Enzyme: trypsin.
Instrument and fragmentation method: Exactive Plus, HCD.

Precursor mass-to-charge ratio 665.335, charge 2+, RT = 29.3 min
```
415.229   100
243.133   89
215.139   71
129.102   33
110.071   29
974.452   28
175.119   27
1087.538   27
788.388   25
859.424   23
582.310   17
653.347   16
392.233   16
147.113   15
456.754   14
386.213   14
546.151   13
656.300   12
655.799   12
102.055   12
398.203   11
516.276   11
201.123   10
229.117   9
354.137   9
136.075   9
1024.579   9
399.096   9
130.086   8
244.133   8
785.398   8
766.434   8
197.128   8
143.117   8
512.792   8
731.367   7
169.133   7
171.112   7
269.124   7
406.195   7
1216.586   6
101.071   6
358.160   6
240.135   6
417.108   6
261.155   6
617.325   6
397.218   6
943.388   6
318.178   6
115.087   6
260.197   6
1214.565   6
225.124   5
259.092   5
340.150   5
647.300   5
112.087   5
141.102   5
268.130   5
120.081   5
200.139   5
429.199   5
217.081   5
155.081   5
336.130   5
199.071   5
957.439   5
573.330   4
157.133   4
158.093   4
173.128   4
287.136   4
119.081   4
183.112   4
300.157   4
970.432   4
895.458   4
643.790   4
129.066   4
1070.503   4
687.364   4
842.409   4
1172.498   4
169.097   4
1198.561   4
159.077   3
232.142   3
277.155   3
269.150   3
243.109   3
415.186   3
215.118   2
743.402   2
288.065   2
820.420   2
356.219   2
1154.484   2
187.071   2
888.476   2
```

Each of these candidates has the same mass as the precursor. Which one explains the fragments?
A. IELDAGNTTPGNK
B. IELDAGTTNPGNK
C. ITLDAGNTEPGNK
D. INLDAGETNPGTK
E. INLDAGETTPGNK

Answer A: IELDAGNTTPGNK.

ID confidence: almost certain
Assignments: 415.229 y4; 243.133 b2; 215.139 a2; 129.102 y1-H2O; 974.452 y10; 1087.538 y11; 788.388 y8; 859.424 y9; 147.113 y1; 102.055 immonium E; 398.203 y4-NH3; 516.276 y5; 201.123 internal LD-CO; 229.117 internal LD; 130.086 y1-NH3; 731.367 y7; 269.124 internal PGN; 1216.586 y12; 101.071 internal AG-CO; 358.160 internal ELD; 261.155 y2; 617.325 y6; 397.218 y4-H2O; 318.178 y3; 225.124 b2-H2O; 340.150 internal ELD-H2O; 429.199 internal ELDA; 155.081 internal PG; 300.157 internal LDA; 129.066 internal AG; 1070.503 y11-NH3; 1198.561 y12-H2O; 159.077 internal DA-CO; 243.109 internal AGN; 356.219 b3; 187.071 internal DA